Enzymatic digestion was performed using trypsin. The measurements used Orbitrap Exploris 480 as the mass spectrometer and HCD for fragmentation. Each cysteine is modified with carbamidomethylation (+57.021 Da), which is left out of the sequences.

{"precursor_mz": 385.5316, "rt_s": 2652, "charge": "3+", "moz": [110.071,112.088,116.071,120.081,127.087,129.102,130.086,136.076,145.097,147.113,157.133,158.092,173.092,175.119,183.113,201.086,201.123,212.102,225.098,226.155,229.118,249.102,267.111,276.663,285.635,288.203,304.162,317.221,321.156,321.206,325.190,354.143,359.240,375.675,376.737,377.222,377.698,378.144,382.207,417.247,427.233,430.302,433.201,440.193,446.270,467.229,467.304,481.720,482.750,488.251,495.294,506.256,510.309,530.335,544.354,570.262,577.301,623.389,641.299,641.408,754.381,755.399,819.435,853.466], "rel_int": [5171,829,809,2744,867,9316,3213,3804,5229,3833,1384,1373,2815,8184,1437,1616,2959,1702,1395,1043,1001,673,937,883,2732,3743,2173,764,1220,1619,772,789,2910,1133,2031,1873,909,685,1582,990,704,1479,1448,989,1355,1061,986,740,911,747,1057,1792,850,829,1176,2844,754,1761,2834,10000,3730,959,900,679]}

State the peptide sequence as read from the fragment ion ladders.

The precursor m/z of 385.5316 at charge 3+ translates to a neutral mass of 1153.573 Da.

Here is the y series, read from the C-terminus and starting from water plus a proton (19.018):
y1 175.119: +156.101 = R
y2 304.162: +129.043 = E
y3 433.201: +129.039 = E
y4 570.262: +137.061 = H
y5 641.299: +71.037 = A
y6 754.381: +113.082 = L/I
Last y ion to whole peptide (MH+): 400.20 = a gap that this step does not resolve

Result: <400.20>LAHEER, incomplete where a mass is shown. Read L as L or I.

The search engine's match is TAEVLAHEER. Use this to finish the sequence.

- TAEV: calculated 400.196, observed 400.20
Total: 1153.573 Da calculated, 1153.573 Da from the precursor.

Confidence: very high, 99%
Assignments:
mz,ion
110.071,Imm-H
112.088,Imm-R-NH3
145.097,a2
158.092,y1-NH3
173.092,b2
175.119,y1
285.635,y4^2
304.162,y2
321.156,y5^2
377.698,y6^2
427.233,y7^2
433.201,y3
482.750,y8-H2O^2
570.262,y4
641.299,y5
754.381,y6